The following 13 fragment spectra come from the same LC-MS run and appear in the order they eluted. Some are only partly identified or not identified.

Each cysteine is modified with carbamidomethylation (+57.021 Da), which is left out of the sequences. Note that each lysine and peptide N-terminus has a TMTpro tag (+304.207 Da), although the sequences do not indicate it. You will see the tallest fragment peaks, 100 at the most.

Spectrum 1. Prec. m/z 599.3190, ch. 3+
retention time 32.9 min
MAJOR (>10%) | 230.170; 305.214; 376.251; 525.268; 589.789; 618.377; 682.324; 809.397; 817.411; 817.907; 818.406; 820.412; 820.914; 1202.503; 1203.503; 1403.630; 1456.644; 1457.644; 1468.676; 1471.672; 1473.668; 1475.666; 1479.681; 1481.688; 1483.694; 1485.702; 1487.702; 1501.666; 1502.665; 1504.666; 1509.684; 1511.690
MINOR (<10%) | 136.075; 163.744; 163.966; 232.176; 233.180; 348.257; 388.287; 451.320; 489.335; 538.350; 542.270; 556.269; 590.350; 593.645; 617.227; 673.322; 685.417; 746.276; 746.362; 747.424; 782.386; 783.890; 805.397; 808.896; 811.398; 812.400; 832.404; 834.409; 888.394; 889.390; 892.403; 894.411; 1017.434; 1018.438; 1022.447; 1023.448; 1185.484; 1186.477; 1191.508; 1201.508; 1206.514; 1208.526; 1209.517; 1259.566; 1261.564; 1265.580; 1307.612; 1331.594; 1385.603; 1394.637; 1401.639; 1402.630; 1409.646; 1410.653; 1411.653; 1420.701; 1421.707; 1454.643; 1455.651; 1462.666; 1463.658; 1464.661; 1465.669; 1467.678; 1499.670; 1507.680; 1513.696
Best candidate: no confident match

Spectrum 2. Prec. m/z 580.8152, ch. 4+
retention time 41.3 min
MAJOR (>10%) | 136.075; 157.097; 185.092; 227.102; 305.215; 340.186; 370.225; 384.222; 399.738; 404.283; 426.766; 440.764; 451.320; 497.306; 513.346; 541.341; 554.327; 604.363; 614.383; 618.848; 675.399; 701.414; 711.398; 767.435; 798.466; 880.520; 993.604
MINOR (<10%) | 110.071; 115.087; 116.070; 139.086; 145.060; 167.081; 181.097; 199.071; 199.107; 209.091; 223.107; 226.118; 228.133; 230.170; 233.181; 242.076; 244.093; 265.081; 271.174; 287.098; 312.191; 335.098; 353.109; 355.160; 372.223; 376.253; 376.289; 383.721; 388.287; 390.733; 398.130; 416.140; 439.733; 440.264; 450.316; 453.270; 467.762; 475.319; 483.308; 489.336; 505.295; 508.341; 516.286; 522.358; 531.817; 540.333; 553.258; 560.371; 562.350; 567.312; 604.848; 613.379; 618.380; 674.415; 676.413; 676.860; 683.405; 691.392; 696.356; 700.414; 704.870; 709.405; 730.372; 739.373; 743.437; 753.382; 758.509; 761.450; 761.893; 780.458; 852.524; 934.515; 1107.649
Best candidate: VHPEIINEN[Deamidated]GNPSYK, probability 0.90
Peak assignments:
110.071: immonium H
136.075: immonium Y
157.097: internal PS-CO
167.081: internal PS-H2O
185.092: internal PS
199.107: internal PE-CO
209.091: internal PE-H2O
227.102: internal PE
228.133: internal IN
244.093: internal NE
271.174: b2++
287.098: internal N[Deamidated]GN
305.215: cleaved tag
340.186: internal PEI
376.289: a1
384.222: b4++
390.733: y4-H2O++
399.738: y4++
404.283: b1
416.140: internal NEN[Deamidated]G
440.764: b5++
451.320: y1
453.270: internal PEII
497.306: b6++
513.346: a2
541.341: b2
554.327: b7++
567.312: internal PEIIN
614.383: y2
618.848: b8++
683.405: y3-H2O
696.356: b10-NH3++
701.414: y3
704.870: b10++
753.382: b11-NH3++
761.893: b11++
767.435: b4
780.458: y4-H2O
798.466: y4
852.524: a5
880.520: b5
993.604: b6
1107.649: b7

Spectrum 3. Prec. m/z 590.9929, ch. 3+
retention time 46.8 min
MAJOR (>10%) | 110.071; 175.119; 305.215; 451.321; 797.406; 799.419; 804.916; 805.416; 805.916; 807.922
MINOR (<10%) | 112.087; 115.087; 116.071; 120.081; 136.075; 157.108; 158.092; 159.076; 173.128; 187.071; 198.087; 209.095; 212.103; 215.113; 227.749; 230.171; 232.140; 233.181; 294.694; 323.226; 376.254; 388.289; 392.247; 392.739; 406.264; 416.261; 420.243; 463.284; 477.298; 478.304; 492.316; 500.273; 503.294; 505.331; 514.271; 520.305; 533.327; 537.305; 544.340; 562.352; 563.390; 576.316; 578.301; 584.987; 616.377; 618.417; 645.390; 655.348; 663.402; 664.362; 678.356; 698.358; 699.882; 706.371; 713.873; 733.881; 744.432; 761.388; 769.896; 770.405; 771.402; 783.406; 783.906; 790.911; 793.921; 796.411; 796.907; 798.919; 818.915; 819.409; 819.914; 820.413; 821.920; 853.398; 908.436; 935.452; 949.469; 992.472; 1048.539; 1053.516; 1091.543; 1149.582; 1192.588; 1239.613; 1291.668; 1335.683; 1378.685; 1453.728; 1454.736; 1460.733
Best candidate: ASVTVGGEQISAIGR with a sodium ion in place of a proton (+21.982 Da); the site is not settled, probability 0.90
Peak assignments:
112.087: immonium R-NH3
157.108: y1-H2O
158.092: y1-NH3
175.119: y1
215.113: y2-NH3
232.140: y2
305.215: cleaved tag
376.254: b1
416.261: y4
463.284: b2
503.294: y5
544.340: b3-H2O
562.352: b3
584.987: parent-H2O+++
616.377: y6
645.390: b4-H2O
663.402: b4
698.358: y14++
744.432: y7
935.452: y9-NH3
992.472: y10-NH3
1091.543: y11-NH3
1192.588: y12-NH3
1291.668: y13-NH3
1378.685: y14-NH3

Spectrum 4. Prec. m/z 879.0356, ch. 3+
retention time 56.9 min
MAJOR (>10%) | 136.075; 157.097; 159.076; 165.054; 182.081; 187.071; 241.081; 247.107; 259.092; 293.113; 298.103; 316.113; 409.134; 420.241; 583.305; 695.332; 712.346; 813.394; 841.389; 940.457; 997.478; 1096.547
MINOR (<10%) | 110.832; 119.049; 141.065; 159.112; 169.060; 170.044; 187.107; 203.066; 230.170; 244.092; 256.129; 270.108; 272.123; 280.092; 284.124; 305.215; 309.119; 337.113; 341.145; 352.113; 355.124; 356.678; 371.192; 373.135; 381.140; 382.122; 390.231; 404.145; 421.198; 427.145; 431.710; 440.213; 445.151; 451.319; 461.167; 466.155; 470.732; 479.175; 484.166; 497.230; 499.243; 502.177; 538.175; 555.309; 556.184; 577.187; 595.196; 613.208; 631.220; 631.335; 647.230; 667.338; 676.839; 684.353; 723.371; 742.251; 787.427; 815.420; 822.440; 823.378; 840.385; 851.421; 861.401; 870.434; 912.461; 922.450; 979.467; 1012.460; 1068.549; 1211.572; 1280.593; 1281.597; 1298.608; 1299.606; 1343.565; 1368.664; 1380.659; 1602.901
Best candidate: DYEEVGVDSVEGEGEEEGEE[Dehydrated]Y, probability 0.55; else DYEEVGVDSVEGEGEEEGE[Dehydrated]EY, probability 0.30; else something else, probability 0.15
The peaks do not settle the modification site.
Peak assignments under the best match:
136.075: immonium Y
157.097: internal VG
159.076: internal EG-CO
159.112: internal SV-CO
169.060: internal EG-H2O
182.081: y1
187.071: internal EG
187.107: internal SV
203.066: internal DS
241.081: internal EE[Dehydrated]
244.092: internal GEG
259.092: internal EE
272.123: internal GVD
280.092: internal GEE[Dehydrated]-H2O
293.113: y2
298.103: internal GEE[Dehydrated]
305.215: cleaved tag
316.113: internal EGE
371.192: internal VGVD
373.135: internal EGEG
404.145: y3-H2O
420.241: b1
427.145: internal EGEE[Dehydrated]
461.167: y4-H2O
479.175: y4
555.309: a2
583.305: b2
684.353: a3
712.346: b3
813.394: a4
823.378: b4-H2O
841.389: b4
912.461: a5
922.450: b5-H2O
940.457: b5
979.467: b6-H2O
997.478: b6
1068.549: a7
1096.547: b7
1211.572: b8
1280.593: b9-H2O
1281.597: b9-H2O M+1
1298.608: b9
1299.606: b9 M+1

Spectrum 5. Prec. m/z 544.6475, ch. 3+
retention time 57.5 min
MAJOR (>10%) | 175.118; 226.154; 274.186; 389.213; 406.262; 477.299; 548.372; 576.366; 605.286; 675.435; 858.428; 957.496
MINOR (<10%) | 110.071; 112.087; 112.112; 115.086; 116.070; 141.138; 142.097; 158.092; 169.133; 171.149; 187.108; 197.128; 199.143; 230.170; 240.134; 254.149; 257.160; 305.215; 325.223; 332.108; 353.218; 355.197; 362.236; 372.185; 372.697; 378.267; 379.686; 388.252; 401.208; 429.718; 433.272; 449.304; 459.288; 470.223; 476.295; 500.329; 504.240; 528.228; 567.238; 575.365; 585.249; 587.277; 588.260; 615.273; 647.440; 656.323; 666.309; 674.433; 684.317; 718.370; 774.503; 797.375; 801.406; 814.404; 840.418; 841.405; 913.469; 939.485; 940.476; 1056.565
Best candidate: TAVVVGT[Dehydrated]ITDDVR, probability 0.90
Peak assignments:
112.087: immonium R-NH3
158.092: y1-NH3
169.133: internal T[Dehydrated]I-CO
171.149: internal VV-CO
175.118: y1
197.128: internal T[Dehydrated]I
199.143: internal VV
240.134: internal VGT[Dehydrated]
254.149: internal GT[Dehydrated]I
257.160: y2-NH3
274.186: y2
305.215: cleaved tag
332.108: internal TDD
353.218: internal VGT[Dehydrated]I
355.197: internal GT[Dehydrated]IT
372.185: y3-NH3
378.267: a1
389.213: y3
401.208: y7++
406.262: b1
429.718: y8++
449.304: a2
459.288: b2-H2O
477.299: b2
504.240: y4
548.372: a3
576.366: b3
587.277: y5-H2O
588.260: y5-NH3
605.286: y5
647.440: a4
675.435: b4
718.370: y6
774.503: b5
801.406: y7
840.418: y8-H2O
841.405: y8-NH3
858.428: y8
939.485: y9-H2O
940.476: y9-NH3
957.496: y9
1056.565: y10

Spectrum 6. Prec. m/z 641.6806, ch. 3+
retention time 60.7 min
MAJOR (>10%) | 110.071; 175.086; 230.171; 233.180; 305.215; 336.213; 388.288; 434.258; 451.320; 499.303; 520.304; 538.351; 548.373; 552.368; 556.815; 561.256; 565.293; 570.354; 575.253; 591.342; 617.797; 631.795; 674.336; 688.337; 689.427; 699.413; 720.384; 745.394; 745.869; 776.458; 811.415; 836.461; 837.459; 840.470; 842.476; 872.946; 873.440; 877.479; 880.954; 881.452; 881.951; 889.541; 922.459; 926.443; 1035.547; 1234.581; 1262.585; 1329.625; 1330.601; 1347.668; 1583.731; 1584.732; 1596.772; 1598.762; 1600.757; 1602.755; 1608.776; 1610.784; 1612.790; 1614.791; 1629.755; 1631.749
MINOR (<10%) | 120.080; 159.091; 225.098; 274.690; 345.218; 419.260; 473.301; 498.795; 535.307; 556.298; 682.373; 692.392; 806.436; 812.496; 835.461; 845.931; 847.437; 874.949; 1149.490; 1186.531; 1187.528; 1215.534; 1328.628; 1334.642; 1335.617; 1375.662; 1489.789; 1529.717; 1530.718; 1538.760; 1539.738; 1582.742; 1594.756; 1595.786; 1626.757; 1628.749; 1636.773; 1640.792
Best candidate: not identified

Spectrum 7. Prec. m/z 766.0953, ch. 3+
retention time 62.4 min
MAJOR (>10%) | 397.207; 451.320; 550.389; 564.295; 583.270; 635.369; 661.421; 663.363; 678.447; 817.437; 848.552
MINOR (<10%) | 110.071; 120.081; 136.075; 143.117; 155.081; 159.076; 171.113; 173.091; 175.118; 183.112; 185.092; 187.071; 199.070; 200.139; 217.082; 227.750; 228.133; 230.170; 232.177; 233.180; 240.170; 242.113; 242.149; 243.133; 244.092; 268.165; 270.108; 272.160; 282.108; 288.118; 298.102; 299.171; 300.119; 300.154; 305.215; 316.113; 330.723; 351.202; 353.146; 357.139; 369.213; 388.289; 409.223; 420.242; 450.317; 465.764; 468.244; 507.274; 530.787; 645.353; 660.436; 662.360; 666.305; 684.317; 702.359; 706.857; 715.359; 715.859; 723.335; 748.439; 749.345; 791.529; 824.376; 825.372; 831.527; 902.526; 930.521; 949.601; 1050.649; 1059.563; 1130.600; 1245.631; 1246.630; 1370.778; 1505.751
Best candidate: DSGVPGLEADTTGIQVK selected as M+1, probability 0.99
Peak assignments:
143.117: internal GL-CO
155.081: internal PG
159.076: internal TG
171.113: internal GL
187.071: internal AD
199.070: internal DT-H2O
200.139: internal QV-CO
217.082: internal DT
228.133: internal QV
242.149: internal IQ
243.133: internal LE
268.165: internal PGL
270.108: internal ADT-H2O
272.160: internal TGI
288.118: internal ADT
298.102: internal EAD-H2O
299.171: internal GIQ
300.154: internal GLE
305.215: cleaved tag
316.113: internal EAD
397.207: internal PGLE
420.242: b1
451.320: y1
468.244: internal PGLEA
507.274: b2
550.389: y2
564.295: b3
583.270: internal PGLEAD
635.369: a4
645.353: b4-H2O
660.436: y3-H2O
661.421: y3-NH3
663.363: b4
678.447: y3
791.529: y4
817.437: b6
831.527: y5-NH3
848.552: y5
902.526: a7
930.521: b7
949.601: y6
1050.649: y7
1059.563: b8
1130.600: b9
1245.631: b10
1246.630: b10 M+1

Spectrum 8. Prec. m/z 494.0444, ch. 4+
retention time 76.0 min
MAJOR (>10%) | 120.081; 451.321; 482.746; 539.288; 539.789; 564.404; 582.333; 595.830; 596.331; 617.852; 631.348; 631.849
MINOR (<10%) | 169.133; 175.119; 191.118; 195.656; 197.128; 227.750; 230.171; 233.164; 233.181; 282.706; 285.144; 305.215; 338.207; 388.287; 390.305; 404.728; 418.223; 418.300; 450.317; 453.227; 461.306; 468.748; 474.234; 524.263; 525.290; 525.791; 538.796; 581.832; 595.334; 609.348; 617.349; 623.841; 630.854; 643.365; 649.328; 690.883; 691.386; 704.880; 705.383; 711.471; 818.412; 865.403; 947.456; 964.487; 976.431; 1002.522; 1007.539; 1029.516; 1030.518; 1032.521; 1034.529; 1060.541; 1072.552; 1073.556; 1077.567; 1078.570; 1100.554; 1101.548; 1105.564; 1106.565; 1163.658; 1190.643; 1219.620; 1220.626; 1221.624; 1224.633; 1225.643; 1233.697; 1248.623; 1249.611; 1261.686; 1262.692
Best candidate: MNREEILAFIK selected as M+1, probability 0.99
Peak assignments:
120.081: immonium F
282.706: y2++
305.215: cleaved tag
418.223: b4++
451.321: y1
474.234: b5-NH3++
482.746: b5++
539.288: b6++
539.789: b6++ M+1
564.404: y2
595.830: b7++
596.331: b7++ M+1
631.348: b8++
631.849: b8++ M+1
704.880: b9++
705.383: b9++ M+1
711.471: y3
818.412: b4-NH3
947.456: b5-NH3
964.487: b5
1060.541: b6-NH3
1077.567: b6
1078.570: b6 M+1
1190.643: b7
1233.697: a8
1261.686: b8
1262.692: b8 M+1

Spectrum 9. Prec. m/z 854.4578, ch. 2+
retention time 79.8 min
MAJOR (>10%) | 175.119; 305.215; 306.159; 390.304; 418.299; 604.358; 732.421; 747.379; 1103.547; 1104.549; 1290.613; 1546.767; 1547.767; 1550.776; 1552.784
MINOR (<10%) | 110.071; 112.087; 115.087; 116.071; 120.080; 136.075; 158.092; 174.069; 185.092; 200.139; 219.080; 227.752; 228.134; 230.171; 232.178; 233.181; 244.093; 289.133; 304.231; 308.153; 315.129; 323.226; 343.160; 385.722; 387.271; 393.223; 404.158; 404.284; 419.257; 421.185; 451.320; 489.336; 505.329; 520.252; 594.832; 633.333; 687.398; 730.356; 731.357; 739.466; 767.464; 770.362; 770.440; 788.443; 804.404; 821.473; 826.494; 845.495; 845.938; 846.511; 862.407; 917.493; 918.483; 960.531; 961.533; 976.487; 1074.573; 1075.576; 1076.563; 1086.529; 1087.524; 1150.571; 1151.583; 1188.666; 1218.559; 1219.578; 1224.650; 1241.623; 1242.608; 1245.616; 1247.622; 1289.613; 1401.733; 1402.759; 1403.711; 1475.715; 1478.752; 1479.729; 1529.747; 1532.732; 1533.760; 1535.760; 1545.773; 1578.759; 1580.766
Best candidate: IADQLDNIVDMR selected as M+1, probability 0.99
Peak assignments:
112.087: immonium R-NH3
158.092: y1-NH3
175.119: y1
200.139: internal NI-CO
228.134: internal NI
244.093: internal DQ
289.133: y2-NH3
305.215: cleaved tag
306.159: y2
315.129: internal ADQ
343.160: internal LDN
390.304: a1
404.158: y3-NH3
418.299: b1
421.185: y3
489.336: b2
520.252: y4
604.358: b3
633.333: y5
730.356: y6-NH3
731.357: y6-NH3 M+1
732.421: b4
747.379: y6
845.495: b5
862.407: y7
960.531: b6
961.533: b6 M+1
1074.573: b7
1075.576: b7 M+1
1086.529: y9-NH3
1087.524: y9-NH3 M+1
1103.547: y9
1104.549: y9 M+1
1218.559: y10
1289.613: y11
1290.613: y11 M+1
1401.733: b10

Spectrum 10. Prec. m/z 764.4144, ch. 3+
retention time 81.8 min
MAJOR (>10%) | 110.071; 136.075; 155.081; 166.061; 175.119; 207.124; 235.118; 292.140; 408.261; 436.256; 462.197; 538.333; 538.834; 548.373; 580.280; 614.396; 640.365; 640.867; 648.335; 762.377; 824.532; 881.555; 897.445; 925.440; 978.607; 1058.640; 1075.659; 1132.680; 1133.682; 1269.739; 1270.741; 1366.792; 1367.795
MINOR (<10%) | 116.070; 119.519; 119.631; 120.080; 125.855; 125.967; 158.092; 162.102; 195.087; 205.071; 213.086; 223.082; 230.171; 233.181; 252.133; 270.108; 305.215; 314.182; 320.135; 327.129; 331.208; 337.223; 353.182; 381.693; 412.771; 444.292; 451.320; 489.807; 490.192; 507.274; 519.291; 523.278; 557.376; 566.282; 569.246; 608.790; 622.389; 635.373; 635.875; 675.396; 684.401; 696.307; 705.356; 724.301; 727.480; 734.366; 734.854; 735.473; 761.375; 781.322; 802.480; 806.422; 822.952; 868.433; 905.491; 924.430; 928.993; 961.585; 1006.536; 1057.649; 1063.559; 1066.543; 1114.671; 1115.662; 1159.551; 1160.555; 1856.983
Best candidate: MPDGGYPHGPPGPLGLLGVR, probability 0.99
Peak assignments:
110.071: immonium H
136.075: immonium Y
155.081: internal GP
158.092: y1-NH3
175.119: y1
195.087: internal HG
207.124: internal PH-CO
213.086: internal PD
235.118: internal PH
252.133: internal GPP
270.108: internal PDG
292.140: internal PHG
305.215: cleaved tag
314.182: y3-NH3
327.129: internal PDGG
331.208: y3
408.261: a1
412.771: y8++
436.256: b1
444.292: y4
489.807: y10++
490.192: internal PDGGY
519.291: internal PPGPLG
538.333: y11++
538.834: y11++ M+1
557.376: y5
580.280: b8++
608.790: b9++
614.396: y6
635.373: y13++
635.875: y13++ M+1
648.335: b3
705.356: b4
727.480: y7
762.377: b5
824.532: y8
881.555: y9
897.445: a6
925.440: b6
961.585: y10-NH3
978.607: y10
1058.640: y11-NH3
1075.659: y11
1115.662: y12-NH3
1132.680: y12
1133.682: y12 M+1
1159.551: b8
1160.555: b8 M+1
1269.739: y13
1270.741: y13 M+1
1366.792: y14
1367.795: y14 M+1

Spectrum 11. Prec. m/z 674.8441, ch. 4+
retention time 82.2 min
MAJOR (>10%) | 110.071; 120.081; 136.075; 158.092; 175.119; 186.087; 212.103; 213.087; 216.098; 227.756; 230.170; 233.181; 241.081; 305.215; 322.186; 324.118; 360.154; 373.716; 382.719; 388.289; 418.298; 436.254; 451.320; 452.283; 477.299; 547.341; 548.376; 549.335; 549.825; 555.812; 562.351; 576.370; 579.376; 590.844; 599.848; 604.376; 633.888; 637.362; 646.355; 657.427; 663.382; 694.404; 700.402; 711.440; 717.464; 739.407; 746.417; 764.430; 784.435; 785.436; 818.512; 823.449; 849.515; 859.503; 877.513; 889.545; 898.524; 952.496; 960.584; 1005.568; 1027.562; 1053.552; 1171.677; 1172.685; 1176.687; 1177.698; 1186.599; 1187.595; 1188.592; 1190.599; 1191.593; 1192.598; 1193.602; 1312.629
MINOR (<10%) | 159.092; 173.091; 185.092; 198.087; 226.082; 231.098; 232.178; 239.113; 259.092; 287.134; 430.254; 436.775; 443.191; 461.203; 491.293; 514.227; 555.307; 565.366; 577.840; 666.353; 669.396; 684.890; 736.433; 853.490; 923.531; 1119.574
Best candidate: LEFEETEEPDFTALCQK selected as M+2, probability 0.99
Peak assignments:
120.081: immonium F
305.215: cleaved tag
418.298: b1
451.320: y1
547.341: b2
562.351: y2-NH3
579.376: y2
694.404: b3
739.407: y3
823.449: b4
923.531: y5
952.496: b5
1053.552: b6

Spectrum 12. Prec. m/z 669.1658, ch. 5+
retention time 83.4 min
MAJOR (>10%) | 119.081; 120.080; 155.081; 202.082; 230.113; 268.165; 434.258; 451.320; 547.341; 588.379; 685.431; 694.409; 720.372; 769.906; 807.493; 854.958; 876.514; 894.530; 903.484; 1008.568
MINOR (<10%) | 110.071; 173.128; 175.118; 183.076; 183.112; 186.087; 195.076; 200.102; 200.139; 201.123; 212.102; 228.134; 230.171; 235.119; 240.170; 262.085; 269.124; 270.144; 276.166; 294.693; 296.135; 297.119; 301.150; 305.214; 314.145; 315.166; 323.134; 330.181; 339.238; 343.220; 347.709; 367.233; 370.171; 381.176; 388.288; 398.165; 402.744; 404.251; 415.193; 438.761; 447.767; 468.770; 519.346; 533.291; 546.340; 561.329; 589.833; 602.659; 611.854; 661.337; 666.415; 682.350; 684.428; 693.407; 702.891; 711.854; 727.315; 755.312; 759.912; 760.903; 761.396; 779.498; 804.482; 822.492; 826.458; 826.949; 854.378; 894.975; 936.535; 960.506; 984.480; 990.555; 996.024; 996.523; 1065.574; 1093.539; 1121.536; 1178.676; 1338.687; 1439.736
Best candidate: EIFISNITQANPGIVTCLENHPHK selected as M+1, probability 0.98
Peak assignments:
110.071: immonium H
120.080: immonium F
155.081: internal PG
173.128: internal IS-CO
183.112: internal IS-H2O
186.087: internal AN
200.102: internal QA
200.139: internal NI-CO
201.123: internal IS
202.082: internal SN
212.102: internal NP
228.134: internal NI
230.113: internal TQ
235.119: internal HP
262.085: internal TC
268.165: internal PGI
269.124: internal NPG
294.693: y2++
301.150: internal TQA
305.214: cleaved tag
314.145: internal QAN
315.166: internal ISN
343.220: y3++
367.233: internal PGIV
415.193: internal TQAN
434.258: b1
451.320: y1
468.770: y5++
519.346: a2
533.291: y6++
547.341: b2
588.379: y2
589.833: y7++
602.659: y13+++
661.337: y8-NH3++
666.415: a3
685.431: y3
694.409: b3
711.854: y9-NH3++
720.372: y9++
760.903: y10-H2O++
761.396: y10-NH3++
769.906: y10++
779.498: a4
804.482: y4-H2O
807.493: b4
822.492: y4
854.958: y12++
876.514: b5-H2O
894.530: b5
894.975: y13-NH3++
903.484: y13++
936.535: y5
960.506: y14++
990.555: b6-H2O
996.024: y15++
996.523: y15++ M+1
1008.568: b6
1065.574: y6
1338.687: y8
1439.736: y9

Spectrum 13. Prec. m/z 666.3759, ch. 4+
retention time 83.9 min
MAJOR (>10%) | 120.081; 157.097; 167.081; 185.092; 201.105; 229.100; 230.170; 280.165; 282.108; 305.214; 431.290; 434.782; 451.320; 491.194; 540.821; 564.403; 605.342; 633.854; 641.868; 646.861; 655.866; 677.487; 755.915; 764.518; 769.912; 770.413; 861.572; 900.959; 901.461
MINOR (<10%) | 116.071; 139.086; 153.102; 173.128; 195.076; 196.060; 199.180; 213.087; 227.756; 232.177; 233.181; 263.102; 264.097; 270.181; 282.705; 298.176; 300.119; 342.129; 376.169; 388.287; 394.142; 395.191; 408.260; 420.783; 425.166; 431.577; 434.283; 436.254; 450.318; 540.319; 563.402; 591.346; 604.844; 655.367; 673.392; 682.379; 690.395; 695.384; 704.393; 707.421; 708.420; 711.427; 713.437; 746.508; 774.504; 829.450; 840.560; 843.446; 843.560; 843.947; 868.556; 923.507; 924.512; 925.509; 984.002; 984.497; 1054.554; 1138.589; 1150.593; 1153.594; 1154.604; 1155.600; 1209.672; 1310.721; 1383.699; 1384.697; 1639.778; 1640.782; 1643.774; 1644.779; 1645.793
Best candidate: MKPDETPMFDPSLLK selected as M+1, probability 0.99
Peak assignments:
120.081: immonium F
157.097: internal PS-CO
167.081: internal PS-H2O
185.092: internal PS
201.105: internal PM-CO
213.087: internal PD
229.100: internal PM
263.102: internal FD
280.165: internal PSL-H2O
282.108: internal DPS-H2O
282.705: y2++
298.176: internal PSL
300.119: internal DPS
305.214: cleaved tag
342.129: internal PDE
376.169: internal PMF
394.142: internal MFD
408.260: a1
431.290: y5++
434.782: b2++
436.254: b1
451.320: y1
491.194: internal PMFD
540.821: b4++
564.403: y2
605.342: b5++
646.861: b6-H2O++
655.866: b6++
677.487: y3
695.384: b7-H2O++
704.393: b7++
746.508: y4-H2O
764.518: y4
769.912: b8++
770.413: b8++ M+1
840.560: a2
843.446: b9++
843.560: y5-H2O
843.947: b9++ M+1
861.572: y5
868.556: b2
900.959: b10++
901.461: b10++ M+1
984.002: b12-H2O++
984.497: b12-NH3++
1209.672: b5
1310.721: b6

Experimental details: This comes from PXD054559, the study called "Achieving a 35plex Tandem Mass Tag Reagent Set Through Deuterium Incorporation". Origin (species): Homo sapiens. Experimental condition: material: cells. Digested with trypsin. Spectra were acquired by HCD fragmentation.